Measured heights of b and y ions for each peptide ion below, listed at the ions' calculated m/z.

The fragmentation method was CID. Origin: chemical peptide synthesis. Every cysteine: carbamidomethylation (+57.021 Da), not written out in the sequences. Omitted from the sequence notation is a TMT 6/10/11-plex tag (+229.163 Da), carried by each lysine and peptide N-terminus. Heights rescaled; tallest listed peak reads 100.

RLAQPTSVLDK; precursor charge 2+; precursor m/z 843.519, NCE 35
(376.276 73) = y1;
(386.271 15) = b1;
(491.303 6) = y2;
(492.295 2) = b7 2+;
(499.355 2) = b2;
(541.830 3) = b8 2+;
(570.393 4) = b3;
(598.372 3) = b9 2+;
(604.387 8) = y3;
(655.885 36) = b10 2+;
(698.451 12) = b4;
(703.455 4) = y4;
(790.487 5) = y5;
(795.504 1) = b5;
(891.535 2) = y6;
(896.552 2) = b6;
(983.584 2) = b7;
(988.588 18) = y7;
(1082.652 6) = b8;
(1116.646 1) = y8;
(1187.683 4) = y9;
(1195.736 5) = b9;
(1300.767 13) = y10;
(1310.763 100) = b10

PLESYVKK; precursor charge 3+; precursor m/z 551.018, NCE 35
(188.642 12) = y1 2+;
(327.223 2) = b1;
(367.270 20) = y2 2+;
(376.276 64) = y1;
(416.805 39) = y3 2+;
(440.307 34) = b2;
(498.336 49) = y4 2+;
(569.350 91) = b3;
(606.374 100) = y6 2+;
(638.389 92) = b7 2+;
(656.382 22) = b4;
(662.916 64) = y7 2+;
(733.534 33) = y2;
(819.445 20) = b5;
(832.602 14) = y3;
(918.513 18) = b6;
(995.665 8) = y4;
(1082.697 9) = y5;
(1211.740 4) = y6;
(1324.824 2) = y7

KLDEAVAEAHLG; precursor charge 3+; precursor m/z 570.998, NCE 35
(326.182 2) = y3;
(397.219 4) = y4;
(408.273 15) = b3 2+;
(472.794 3) = b4 2+;
(506.241 1) = y10 2+;
(508.313 87) = b5 2+;
(526.262 1) = y5;
(557.847 15) = b6 2+;
(593.366 7) = b7 2+;
(657.887 60) = b8 2+;
(693.406 100) = b9 2+;
(761.935 9) = b10 2+;
(896.447 2) = y9

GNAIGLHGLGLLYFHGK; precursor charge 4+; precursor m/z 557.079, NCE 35
(285.682 32) = y3 2+;
(359.216 12) = y4 2+;
(376.276 12) = y1;
(401.235 2) = b2;
(426.259 4) = y9 3+;
(433.297 85) = y2;
(440.748 10) = y5 2+;
(445.266 3) = y10 3+;
(446.764 33) = b7 2+;
(472.272 14) = b3;
(475.274 33) = b8 2+;
(490.952 83) = y11 3+;
(497.290 7) = y6 2+;
(531.817 10) = b9 2+;
(547.654 9) = y13 3+;
(560.327 4) = b10 2+;
(570.356 31) = y3;
(582.342 28) = y8 2+;
(585.356 10) = b4;
(598.340 22) = b15 3+;
(609.028 1) = y15 3+;
(616.869 48) = b11 2+;
(638.884 11) = y9 2+;
(642.377 25) = b5;
(647.042 2) = y16 3+;
(667.395 100) = y10 2+;
(673.411 63) = b12 2+;
(717.424 13) = y4;
(735.925 37) = y11 2+;
(754.943 41) = b13 2+;
(755.461 94) = b6;
(820.977 12) = y13 2+;
(828.477 40) = b14 2+;
(880.488 7) = y5;
(892.520 2) = b7;
(993.572 2) = y6

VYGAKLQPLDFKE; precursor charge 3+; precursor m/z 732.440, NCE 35
(329.239 9) = b1;
(489.313 21) = b5 2+;
(492.302 5) = b2;
(505.318 8) = y2;
(545.855 25) = b6 2+;
(549.323 4) = b3;
(553.308 1) = y7 2+;
(609.884 100) = b7 2+;
(620.361 5) = b4;
(652.387 45) = y3;
(658.411 6) = b8 2+;
(714.953 12) = b9 2+;
(767.414 11) = y4;
(772.466 61) = b10 2+;
(788.479 2) = y9 2+;
(823.998 3) = y10 2+;
(846.000 4) = b11 2+;
(852.508 12) = y11 2+;
(880.498 4) = y5;
(934.040 38) = y12 2+;
(977.618 51) = b5;
(1090.703 3) = b6;
(1105.609 2) = y7;
(1218.761 9) = b7;
(1543.925 1) = b10

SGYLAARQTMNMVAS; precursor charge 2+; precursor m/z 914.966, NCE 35
(374.224 1) = b2;
(474.777 2) = b7 2+;
(537.287 6) = b3;
(589.330 2) = b9 2+;
(650.371 5) = b4;
(654.850 5) = b10 2+;
(711.872 52) = b11 2+;
(721.408 7) = b5;
(756.869 1) = y14 2+;
(777.392 56) = b12 2+;
(792.445 5) = b6;
(826.926 100) = b13 2+;
(862.445 90) = b14 2+;
(948.546 2) = b7;
(1037.487 2) = y9;
(1076.605 2) = b8;
(1108.524 3) = y10;
(1179.561 5) = y11;
(1292.645 3) = y12;
(1308.693 3) = b10;
(1422.736 2) = b11;
(1512.730 3) = y14;
(1553.777 1) = b12

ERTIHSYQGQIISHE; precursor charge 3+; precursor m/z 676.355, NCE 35
(258.161 1) = b2 2+;
(285.119 11) = y2;
(359.213 2) = b1;
(372.151 14) = y3;
(433.756 4) = b5 2+;
(477.272 12) = b6 2+;
(485.235 5) = y4;
(515.314 7) = b2;
(537.764 4) = y9 2+;
(558.804 6) = b7 2+;
(581.280 9) = y10 2+;
(598.320 8) = y5;
(616.362 13) = b3;
(622.833 34) = b8 2+;
(649.810 17) = y11 2+;
(651.344 9) = b9 2+;
(706.352 6) = y12 2+;
(715.373 95) = b10 2+;
(729.446 3) = b4;
(756.876 2) = y13 2+;
(771.915 94) = b11 2+;
(783.400 5) = y7;
(828.457 100) = b12 2+;
(834.926 1) = y14 2+;
(866.505 5) = b5;
(871.973 56) = b13 2+;
(911.458 2) = y8;
(940.502 4) = b14 2+;
(1074.521 2) = y9;
(1116.600 1) = b7;
(1161.553 1) = y10

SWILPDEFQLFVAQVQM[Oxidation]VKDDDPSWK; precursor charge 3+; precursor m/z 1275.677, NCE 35
(376.276 4) = y1;
(488.750 1) = y6 2+;
(503.282 9) = b2;
(562.355 5) = y2;
(616.366 18) = b3;
(649.387 3) = y3;
(729.450 37) = b4;
(746.440 99) = y4;
(774.427 1) = y9 2+;
(847.945 1) = y10 2+;
(861.467 17) = y5;
(911.974 3) = y11 2+;
(941.529 9) = b6;
(961.508 3) = y12 2+;
(976.494 11) = y6;
(1025.538 3) = y13 2+;
(1061.056 3) = y14 2+;
(1070.572 8) = b7;
(1091.521 5) = y7;
(1110.590 1) = y15 2+;
(1184.125 5) = y16 2+;
(1217.640 5) = b8;
(1240.667 7) = y17 2+;
(1304.696 1) = y18 2+;
(1345.699 4) = b9;
(1367.756 11) = b19 2+;
(1378.230 4) = y19 2+;
(1425.269 20) = b20 2+;
(1442.751 11) = y20 2+;
(1448.779 7) = y8;
(1458.783 5) = b10;
(1482.783 30) = b21 2+;
(1500.265 4) = y21 2+;
(1540.296 100) = b22 2+;
(1547.847 3) = y9;
(1548.791 42) = y22 2+;
(1605.851 18) = b11;
(1661.875 4) = y24 2+;
(1694.882 4) = y10;
(1704.920 7) = b12;
(1754.915 5) = y25 2+;
(1775.957 3) = b13;
(1822.941 1) = y11;
(1904.016 3) = b14

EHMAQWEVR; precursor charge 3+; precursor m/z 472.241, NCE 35
(175.119 11) = y1;
(248.639 13) = b2 2+;
(274.187 51) = y2;
(295.158 2) = y4 2+;
(314.160 52) = b3 2+;
(349.678 76) = b4 2+;
(359.213 21) = b1;
(394.706 3) = y6 2+;
(403.230 20) = y3;
(413.708 51) = b5 2+;
(460.226 23) = y7 2+;
(496.272 100) = b2;
(506.747 18) = b6 2+;
(528.756 3) = y8 2+;
(571.269 48) = b7 2+;
(589.309 68) = y4;
(620.803 7) = b8 2+;
(627.312 15) = b3;
(698.349 22) = b4;
(717.368 62) = y5;
(788.405 36) = y6;
(826.408 9) = b5;
(919.445 3) = y7

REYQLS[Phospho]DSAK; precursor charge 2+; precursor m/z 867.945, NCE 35
(376.276 31) = y1;
(386.271 10) = b1;
(447.313 9) = y2;
(460.264 4) = b5 2+;
(465.231 1) = y6 2+;
(515.314 8) = b2;
(529.260 2) = y7 2+;
(534.345 100) = y3;
(543.763 2) = b6 2+;
(601.276 4) = b7 2+;
(610.792 6) = y8 2+;
(644.792 5) = b8 2+;
(649.372 18) = y4;
(675.313 6) = y9 2+;
(678.377 10) = b3;
(680.311 38) = b9 2+;
(806.436 61) = b4;
(816.370 19) = y5;
(919.520 13) = b5;
(929.454 2) = y6;
(1057.513 3) = y7;
(1086.518 2) = b6;
(1201.545 41) = b7;
(1220.576 5) = y8;
(1349.619 1) = y9;
(1359.614 4) = b9